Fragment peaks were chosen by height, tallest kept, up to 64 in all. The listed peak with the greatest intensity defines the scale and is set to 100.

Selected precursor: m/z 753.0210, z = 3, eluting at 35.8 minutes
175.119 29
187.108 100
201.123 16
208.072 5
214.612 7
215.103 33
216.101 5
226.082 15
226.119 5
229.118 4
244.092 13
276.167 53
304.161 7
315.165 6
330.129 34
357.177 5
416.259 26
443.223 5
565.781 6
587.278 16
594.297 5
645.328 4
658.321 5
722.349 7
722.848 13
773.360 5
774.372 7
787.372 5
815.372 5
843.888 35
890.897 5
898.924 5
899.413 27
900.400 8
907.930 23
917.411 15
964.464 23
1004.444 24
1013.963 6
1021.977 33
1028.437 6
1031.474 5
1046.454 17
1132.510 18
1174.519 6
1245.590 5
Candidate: DVDLQNEQQRQEENDQLR
Match probability: 0.99
Chemical formula: C89H145N31O38
Mass error: +2.0 ppm
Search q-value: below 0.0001
Species: Dreissena polymorpha
Observed mass: 2256.041 Da
Residues whose order the peaks leave open: D1-V2, N6-E7, Q11-E12, N14-D15, Q16-L17
Peak assignments: 175.119 is y1+, 187.108 is a2+, 201.123 is DL-CO internal, 215.103 is b2+, 226.082 is NE-H2O internal, 229.118 is DL internal, 244.092 is NE internal, 330.129 is b3+, 357.177 is DLQ internal, 416.259 is y3+, 594.297 is y9++, 645.328 is y5+, 658.321 is y10++, 722.349 is y11++, 774.372 is y6+, 843.888 is y13++, 898.924 is y14-H2O++, 899.413 is y14-NH3++, 907.930 is y14++, 964.464 is y15++, 1021.977 is y16++, 1031.474 is y8+

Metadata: Taxon: Dreissena polymorpha. The digest was prepared with trypsin. The measurements were made on Q Exactive HF.